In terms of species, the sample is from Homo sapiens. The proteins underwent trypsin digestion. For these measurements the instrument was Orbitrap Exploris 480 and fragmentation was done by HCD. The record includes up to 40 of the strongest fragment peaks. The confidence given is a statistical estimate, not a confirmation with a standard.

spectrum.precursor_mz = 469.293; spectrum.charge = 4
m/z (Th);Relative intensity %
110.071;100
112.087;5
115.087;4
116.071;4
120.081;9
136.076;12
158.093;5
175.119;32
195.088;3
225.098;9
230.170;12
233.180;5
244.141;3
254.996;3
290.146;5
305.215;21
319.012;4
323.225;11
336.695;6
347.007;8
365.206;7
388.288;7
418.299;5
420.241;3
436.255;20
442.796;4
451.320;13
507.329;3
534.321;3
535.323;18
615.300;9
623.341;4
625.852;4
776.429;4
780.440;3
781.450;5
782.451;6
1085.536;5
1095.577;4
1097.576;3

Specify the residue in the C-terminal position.
It is lysine (K).

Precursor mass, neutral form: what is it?
First m/z − 1.00728, then × 4: 1873.143 Da.

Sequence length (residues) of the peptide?
A total of 8 residues.

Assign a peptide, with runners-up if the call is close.
1. [TMTpro]-MVHGVYK[TMTpro]K[TMTpro] (99%)

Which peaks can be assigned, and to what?
110.07 imm(H) | 305.22 whole tag | 436.26 b1 | 535.32 b2 | 451.32 y1 | 136.08 imm(Y) | 365.21 b4²⁺ | 336.70 b3²⁺ | 507.33 a2 | 195.09 internal HG

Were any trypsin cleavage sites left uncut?
1, namely after K7.

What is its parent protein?
NADH dehydrogenase [ubiquinone] 1 beta subcomplex subunit 6 (NDUFB6, O95139), residues 60 to 67.